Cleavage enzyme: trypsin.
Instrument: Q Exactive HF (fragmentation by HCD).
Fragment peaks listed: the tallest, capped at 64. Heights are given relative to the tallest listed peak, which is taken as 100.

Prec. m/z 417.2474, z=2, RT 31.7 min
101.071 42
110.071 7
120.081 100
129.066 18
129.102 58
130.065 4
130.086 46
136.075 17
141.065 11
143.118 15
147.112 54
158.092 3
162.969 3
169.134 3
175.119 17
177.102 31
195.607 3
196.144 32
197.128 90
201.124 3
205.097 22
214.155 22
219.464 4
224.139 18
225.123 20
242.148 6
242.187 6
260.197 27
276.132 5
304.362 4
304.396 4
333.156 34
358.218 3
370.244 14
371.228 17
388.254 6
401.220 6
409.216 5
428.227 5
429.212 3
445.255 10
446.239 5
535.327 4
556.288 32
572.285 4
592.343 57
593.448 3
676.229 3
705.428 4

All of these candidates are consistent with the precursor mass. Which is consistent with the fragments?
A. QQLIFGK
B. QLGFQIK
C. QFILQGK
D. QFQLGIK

B.

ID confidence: 99%
Assignments:
  147.112 y1
  260.197 y2
  388.254 y3
  535.327 y4
  592.343 y5
  705.428 y6
  242.148 b2
  446.239 b4
  129.102 y1-H2O
  130.086 y1-NH3
  242.187 y2-H2O
  370.244 y3-H2O
  371.228 y3-NH3
  224.139 b2-H2O
  225.123 b2-NH3
  428.227 b4-H2O
  429.212 b4-NH3
  556.288 b5-H2O
  101.071 a1
  214.155 a2
  177.102 internal GF-CO
  205.097 internal GF
  276.132 internal FQ
  333.156 internal GFQ
  120.081 imm(F)